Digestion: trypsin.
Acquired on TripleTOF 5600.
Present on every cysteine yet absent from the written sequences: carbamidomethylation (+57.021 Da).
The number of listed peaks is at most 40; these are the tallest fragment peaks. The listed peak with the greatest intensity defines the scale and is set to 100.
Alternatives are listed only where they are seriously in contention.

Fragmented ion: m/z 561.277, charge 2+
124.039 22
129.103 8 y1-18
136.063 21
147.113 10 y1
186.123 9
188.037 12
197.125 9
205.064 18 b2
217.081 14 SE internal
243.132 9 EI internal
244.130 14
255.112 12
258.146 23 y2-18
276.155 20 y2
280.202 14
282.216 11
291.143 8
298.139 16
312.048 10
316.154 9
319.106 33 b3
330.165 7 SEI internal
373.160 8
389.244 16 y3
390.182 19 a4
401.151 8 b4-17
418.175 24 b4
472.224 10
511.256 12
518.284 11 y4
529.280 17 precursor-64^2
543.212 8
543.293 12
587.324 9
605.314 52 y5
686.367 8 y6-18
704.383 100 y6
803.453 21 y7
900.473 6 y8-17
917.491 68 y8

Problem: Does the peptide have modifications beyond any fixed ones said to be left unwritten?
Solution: Yes. To report: oxidation on M2.

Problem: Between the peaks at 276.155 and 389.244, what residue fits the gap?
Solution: The residue mass of leucine or isoleucine (L/I) is 113.084, which matches the gap of 113.089.

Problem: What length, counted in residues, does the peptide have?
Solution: Number of residues: 10.

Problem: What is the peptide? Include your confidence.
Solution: GM(+15.99)NVVSEIEK
Match confidence: 0.99